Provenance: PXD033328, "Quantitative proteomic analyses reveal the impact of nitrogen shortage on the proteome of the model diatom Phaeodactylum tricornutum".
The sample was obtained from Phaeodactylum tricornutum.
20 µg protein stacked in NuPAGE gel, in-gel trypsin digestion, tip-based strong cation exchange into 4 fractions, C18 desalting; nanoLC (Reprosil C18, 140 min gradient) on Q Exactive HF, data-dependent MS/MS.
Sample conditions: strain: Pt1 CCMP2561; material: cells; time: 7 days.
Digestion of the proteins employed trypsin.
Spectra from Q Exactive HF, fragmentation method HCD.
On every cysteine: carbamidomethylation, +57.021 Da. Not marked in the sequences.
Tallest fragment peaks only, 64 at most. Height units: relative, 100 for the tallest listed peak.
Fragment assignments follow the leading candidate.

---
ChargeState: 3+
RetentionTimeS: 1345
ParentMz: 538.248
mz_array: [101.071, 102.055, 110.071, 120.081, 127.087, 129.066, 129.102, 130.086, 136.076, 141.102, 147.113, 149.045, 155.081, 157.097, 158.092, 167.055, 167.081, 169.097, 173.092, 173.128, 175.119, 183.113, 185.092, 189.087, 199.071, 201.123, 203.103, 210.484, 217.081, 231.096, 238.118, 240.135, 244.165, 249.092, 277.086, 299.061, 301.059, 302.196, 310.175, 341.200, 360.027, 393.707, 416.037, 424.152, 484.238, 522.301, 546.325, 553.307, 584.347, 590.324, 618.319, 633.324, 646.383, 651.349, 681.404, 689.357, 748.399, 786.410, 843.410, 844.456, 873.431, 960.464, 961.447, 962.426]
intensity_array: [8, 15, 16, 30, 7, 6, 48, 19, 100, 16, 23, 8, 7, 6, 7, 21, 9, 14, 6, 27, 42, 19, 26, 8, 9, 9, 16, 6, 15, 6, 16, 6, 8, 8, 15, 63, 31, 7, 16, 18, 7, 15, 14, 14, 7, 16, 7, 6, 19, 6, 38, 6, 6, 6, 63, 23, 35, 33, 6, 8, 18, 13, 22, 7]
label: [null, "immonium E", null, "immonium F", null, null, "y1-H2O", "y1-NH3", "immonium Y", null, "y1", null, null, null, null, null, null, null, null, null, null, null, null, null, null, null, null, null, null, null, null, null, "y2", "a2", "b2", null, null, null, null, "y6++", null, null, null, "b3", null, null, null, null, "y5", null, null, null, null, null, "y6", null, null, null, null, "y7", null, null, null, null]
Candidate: M[Oxidation]EFSEEYPSRPPK (prob. 99%)
Modifications: oxidation on M1; Molecular formula: C71H105N17O24S; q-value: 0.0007; Taxon: Phaeodactylum tricornutum; Residues the ladder does not order: M1-E2, S4-E6, S9-P11